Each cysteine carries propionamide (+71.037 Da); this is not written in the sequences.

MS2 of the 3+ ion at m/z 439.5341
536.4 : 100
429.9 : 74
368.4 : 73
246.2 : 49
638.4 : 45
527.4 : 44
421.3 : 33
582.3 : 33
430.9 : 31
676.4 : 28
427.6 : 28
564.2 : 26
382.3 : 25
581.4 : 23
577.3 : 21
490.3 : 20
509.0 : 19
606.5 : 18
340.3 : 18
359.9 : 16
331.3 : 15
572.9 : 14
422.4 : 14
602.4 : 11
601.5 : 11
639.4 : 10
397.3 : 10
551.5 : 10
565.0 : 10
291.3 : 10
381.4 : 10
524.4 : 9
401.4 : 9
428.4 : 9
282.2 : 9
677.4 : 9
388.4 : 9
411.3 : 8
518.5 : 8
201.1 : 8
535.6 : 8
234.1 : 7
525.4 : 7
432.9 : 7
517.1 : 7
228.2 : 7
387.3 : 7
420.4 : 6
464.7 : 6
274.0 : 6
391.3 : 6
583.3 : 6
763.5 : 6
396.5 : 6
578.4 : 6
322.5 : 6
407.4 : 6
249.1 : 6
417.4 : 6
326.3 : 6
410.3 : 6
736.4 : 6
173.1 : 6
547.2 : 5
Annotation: b11++ 536.4 | y7++ 368.4 | y2 246.2 | y6 638.4 | b11-H2O++ 527.4 | b6 582.3 | y5 581.4 | y10++ 509.0 | b7++ 340.3 | b7-H2O++ 331.3 | y11++ 572.9 | y12++ 601.5 | y6 isotope 639.4 | y4 524.4 | y2-H2O 228.2 | b6 isotope 583.3 | b8 736.4 | b2 173.1
Putative peptide: DGQHSGPGGYDVK
Confidence: very strong, 99%
Other possibilities: none found
Modified residues: none | Calculated monoisotopic mass: 1315.5793 Da | Mass error: +0.9 ppm | Matched intensity: 45% | Bonds covered: 8 of 12 | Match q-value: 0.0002 | Measured neutral mass: 1315.580 Da | Stretches of unproven order: H4-G6, Y10-D11, V12-K13

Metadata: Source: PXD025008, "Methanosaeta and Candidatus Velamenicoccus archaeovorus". Conditions of this sample: run type: fraction series; organism: Methanosaeta and Candidatus Velamenicoccus archaeovorus (enrichment culture); material: cells; medium: methanogenic medium with limonene as carbon source; extract: 10 000 S pellet (10kS cells); fraction: gel slice 04. Enzymatic digestion was performed using trypsin. Mass spectrometer: LTQ Orbitrap Velos. Fragmentation method: CID. Fragment tolerance: 0.5 m/z.